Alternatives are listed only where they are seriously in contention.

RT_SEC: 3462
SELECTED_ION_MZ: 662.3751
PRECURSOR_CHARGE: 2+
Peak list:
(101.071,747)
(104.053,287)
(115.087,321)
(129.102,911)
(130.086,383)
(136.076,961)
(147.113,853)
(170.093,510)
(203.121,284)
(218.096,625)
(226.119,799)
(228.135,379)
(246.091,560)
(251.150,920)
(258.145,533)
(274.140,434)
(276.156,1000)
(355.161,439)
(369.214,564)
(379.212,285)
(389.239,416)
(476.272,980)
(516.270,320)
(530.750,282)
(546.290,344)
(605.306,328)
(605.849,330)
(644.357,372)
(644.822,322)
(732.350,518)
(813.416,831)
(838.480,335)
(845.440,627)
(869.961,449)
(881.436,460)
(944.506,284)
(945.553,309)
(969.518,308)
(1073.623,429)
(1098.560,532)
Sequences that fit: {"KEFIIFNREK": "90%"}
Mods: none; Chemical formula: C62H98N16O16; Precursor error: +0.7 ppm; Bonds covered: 4 of 9; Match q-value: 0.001; Precursor neutral mass: 1322.736 Da
Fragment annotation: y(1)-H2O 129.102, y(1)-NH3 130.086, y(1) 147.113, b(2) 258.145, y(2) 276.156, y(4) 546.290

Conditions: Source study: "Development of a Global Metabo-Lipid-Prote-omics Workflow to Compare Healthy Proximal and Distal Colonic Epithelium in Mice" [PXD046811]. Sample from Mus musculus. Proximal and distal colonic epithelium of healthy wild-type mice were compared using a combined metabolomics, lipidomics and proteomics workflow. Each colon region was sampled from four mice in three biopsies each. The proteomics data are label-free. Recorded for this sample: genotype: wild type; health: healthy. Digestion was done with trypsin. Measured on Q Exactive HF-X (HCD).